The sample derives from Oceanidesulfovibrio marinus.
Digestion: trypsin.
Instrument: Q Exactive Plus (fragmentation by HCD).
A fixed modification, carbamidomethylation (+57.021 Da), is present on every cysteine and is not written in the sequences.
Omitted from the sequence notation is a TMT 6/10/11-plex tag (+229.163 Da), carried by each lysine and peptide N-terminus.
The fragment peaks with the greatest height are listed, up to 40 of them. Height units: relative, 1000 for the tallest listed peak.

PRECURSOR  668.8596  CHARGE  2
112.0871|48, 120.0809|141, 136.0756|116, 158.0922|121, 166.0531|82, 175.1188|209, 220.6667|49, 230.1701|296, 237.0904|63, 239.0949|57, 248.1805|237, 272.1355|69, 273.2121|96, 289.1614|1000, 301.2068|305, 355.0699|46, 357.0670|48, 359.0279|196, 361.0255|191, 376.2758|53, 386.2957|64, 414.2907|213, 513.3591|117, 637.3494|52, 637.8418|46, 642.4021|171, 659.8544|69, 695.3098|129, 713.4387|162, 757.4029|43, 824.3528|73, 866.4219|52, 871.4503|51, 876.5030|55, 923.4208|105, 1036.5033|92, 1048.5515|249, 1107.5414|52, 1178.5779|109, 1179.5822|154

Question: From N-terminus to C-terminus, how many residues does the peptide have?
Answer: 11 residues in total.

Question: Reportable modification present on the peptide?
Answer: No, there is none to report.

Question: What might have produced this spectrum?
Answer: AIVEAYGDGGR (confidence 0.99)

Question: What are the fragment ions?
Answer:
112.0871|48 immonium R-NH3, 120.0809|141 n/a, 136.0756|116 immonium Y, 158.0922|121 y1-NH3, 166.0531|82 n/a, 175.1188|209 y1, 220.6667|49 n/a, 230.1701|296 whole tag, 237.0904|63 n/a, 239.0949|57 n/a, 248.1805|237 n/a, 272.1355|69 y3-NH3, 273.2121|96 a1, 289.1614|1000 y3, 301.2068|305 b1, 355.0699|46 n/a, 357.0670|48 n/a, 359.0279|196 n/a, 361.0255|191 n/a, 376.2758|53 n/a, 386.2957|64 a2, 414.2907|213 b2, 513.3591|117 b3, 637.3494|52 n/a, 637.8418|46 n/a, 642.4021|171 b4, 659.8544|69 p-H2O(2+), 695.3098|129 y7, 713.4387|162 b5, 757.4029|43 n/a, 824.3528|73 y8, 866.4219|52 n/a, 871.4503|51 n/a, 876.5030|55 b6, 923.4208|105 y9, 1036.5033|92 y10, 1048.5515|249 b8, 1107.5414|52 n/a, 1178.5779|109 n/a, 1179.5822|154 n/a

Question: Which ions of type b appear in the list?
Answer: b1, b2, b3, b4, b5, b6 and b8.

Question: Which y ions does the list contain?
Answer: y1, y3, y7, y8, y9 and y10.